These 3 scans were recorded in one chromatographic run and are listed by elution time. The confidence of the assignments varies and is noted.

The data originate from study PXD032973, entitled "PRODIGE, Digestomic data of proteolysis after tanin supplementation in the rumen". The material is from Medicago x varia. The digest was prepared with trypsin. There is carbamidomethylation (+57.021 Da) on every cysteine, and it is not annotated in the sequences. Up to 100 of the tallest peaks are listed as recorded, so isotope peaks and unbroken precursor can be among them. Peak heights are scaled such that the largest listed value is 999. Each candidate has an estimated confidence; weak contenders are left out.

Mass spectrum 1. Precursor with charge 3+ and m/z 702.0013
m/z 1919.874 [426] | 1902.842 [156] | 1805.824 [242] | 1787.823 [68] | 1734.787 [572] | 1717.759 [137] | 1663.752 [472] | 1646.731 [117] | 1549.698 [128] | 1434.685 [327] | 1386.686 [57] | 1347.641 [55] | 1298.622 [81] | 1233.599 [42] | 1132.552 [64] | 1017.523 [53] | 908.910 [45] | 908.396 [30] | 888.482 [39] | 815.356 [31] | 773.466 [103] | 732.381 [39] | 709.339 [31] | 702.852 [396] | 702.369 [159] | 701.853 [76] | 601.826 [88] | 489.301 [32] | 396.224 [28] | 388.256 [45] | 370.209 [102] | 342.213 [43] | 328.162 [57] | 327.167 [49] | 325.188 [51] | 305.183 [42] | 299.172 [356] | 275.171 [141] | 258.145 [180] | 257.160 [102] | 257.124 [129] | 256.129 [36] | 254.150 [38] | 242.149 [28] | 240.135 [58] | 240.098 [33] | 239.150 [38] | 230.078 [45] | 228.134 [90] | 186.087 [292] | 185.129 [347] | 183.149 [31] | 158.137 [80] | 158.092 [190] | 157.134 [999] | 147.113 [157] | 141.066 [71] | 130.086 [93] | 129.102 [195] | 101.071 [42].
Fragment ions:
y1 +K 147.113
y2 +Q 275.171
y13 1663.752
y15 +QQ 1919.874
b2 +LA 185.129
y1-H2O 129.102
y1-NH3 130.086
y2-H2O 257.160
y2-NH3 258.145
y13-NH3 1646.731
y15-NH3 1902.842
a2 157.134
internal QQ 257.124
internal AQQ 328.162
immonium Q 101.071
a2+i 158.137
Best hit: LAQQAERYEEM(ox)VSFMQK (very weak) / LNAAAT(fo)TTPDRQAACNCLK (very weak) / LNAAATT(fo)TPDRQAACNCLK (very weak) / LNAAATTT(fo)PDRQAACNCLK (very weak)
Observed mass: 2102.982 Da

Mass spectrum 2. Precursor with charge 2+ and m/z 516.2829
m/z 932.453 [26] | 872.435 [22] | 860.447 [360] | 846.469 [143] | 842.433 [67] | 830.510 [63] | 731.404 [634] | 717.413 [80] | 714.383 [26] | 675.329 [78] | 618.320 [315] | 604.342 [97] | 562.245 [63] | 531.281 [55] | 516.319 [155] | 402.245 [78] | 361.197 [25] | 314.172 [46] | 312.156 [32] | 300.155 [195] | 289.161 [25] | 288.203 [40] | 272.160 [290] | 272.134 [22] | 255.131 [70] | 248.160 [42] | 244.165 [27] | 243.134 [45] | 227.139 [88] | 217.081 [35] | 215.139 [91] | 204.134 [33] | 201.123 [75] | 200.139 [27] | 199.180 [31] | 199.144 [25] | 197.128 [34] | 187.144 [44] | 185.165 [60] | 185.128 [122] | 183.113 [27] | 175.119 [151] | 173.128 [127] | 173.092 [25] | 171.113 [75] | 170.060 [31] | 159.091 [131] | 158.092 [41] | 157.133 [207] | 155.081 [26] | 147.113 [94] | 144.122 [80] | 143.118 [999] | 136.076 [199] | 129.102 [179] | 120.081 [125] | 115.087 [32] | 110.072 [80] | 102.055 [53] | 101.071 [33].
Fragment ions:
y1 +R 175.119
y2 +N 289.161
y5 +SLE 618.320
y6 +L 731.404
b2 +IE 243.134
b3 +G 300.155
y1-NH3 158.092
y2-NH3 272.134
y6-NH3 714.383
a2 215.139
a3 272.160
immonium E 102.055
Best hit: IEGLSLENR with an M+1 precursor (very strong)
Observed mass: 1030.551 Da (M+1 peak)

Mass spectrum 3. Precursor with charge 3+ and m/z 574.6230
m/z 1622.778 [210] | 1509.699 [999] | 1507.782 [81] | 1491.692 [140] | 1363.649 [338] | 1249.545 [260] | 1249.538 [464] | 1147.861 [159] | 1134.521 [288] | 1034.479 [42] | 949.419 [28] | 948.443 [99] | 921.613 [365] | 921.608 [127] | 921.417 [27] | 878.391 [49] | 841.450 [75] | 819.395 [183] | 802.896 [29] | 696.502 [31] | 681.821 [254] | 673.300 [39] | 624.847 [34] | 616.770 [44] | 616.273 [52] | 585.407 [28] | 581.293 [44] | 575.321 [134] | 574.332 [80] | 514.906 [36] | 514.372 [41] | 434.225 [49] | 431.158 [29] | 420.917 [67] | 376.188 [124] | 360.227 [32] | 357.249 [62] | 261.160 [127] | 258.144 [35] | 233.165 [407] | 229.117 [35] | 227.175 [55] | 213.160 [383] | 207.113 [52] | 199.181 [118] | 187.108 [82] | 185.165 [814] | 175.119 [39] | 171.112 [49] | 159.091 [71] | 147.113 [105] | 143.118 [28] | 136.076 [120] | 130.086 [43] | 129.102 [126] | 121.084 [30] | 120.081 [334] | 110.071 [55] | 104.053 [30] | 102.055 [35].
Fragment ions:
y1 +K 147.113
y8 948.443
y12 1509.699
y13 +I 1622.778
b2 +VI 213.160
y1-H2O 129.102
y1-NH3 130.086
y11-H2O(2+) 681.821
y12-H2O 1491.692
y13-H2O(2+) 802.896
a2 185.165
immonium E 102.055
immonium M 104.053
immonium F 120.081
immonium F+i 121.084
Best hit: VIERFEK(fo)EAAEMNK (very weak)
Observed mass: 1720.847 Da